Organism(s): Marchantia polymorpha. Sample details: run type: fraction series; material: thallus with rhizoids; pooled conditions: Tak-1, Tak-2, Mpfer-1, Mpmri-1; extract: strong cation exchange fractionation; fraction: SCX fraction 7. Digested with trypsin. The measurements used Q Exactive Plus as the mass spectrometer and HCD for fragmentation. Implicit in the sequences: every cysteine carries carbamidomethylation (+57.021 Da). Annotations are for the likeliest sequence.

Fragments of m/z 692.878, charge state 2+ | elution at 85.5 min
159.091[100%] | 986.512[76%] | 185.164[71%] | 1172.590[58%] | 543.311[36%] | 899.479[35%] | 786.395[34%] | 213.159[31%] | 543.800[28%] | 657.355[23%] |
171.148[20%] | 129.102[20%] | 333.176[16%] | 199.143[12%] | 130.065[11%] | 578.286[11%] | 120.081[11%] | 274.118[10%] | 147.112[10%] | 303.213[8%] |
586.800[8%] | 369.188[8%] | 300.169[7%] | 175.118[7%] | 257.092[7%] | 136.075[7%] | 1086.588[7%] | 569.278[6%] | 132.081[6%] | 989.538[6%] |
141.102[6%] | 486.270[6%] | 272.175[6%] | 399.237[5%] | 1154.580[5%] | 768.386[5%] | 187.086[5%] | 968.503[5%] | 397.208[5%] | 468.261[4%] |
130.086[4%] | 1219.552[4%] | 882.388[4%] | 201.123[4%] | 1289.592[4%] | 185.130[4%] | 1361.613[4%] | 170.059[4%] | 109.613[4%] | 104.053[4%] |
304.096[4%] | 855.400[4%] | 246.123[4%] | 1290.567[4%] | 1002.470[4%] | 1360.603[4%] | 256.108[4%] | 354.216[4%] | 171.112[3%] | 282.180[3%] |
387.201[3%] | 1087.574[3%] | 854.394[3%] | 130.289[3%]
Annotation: 147.11 (y1), 333.18 (y3), 543.31 (y5), 657.36 (y6), 786.40 (y7), 899.48 (y8), 986.51 (y9), 1172.59 (y10), 586.80 (y10++), 213.16 (b2), 399.24 (b3), 486.27 (b4), 129.10 (y1-H2O), 130.09 (y1-NH3), 768.39 (y7-H2O), 968.50 (y9-H2O), 1154.58 (y10-H2O), 578.29 (y10-NH3++), 468.26 (b4-H2O), 185.16 (a2), 171.11 (int(LG)), 201.12 (int(SL)), 246.12 (int(WS-CO)), 256.11 (int(WS-H2O)), 272.18 (int(LW-CO)), 274.12 (int(WS)), 300.17 (int(LW)), 369.19 (int(LWS-H2O)), 387.20 (int(LWS)), 397.21 (int(PLGE)), 159.09 (imm W)
Leading candidate: VLWSLENPLGEK, very high
PTMs: none
Elemental formula: C64H101N15O19
Calculated mass: 1383.7398 Da
Share of listed intensity explained: 74%
Bond coverage: 8 of 11
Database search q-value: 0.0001
Residues the ladder does not order: V1-L2, P8-L9, G10-E11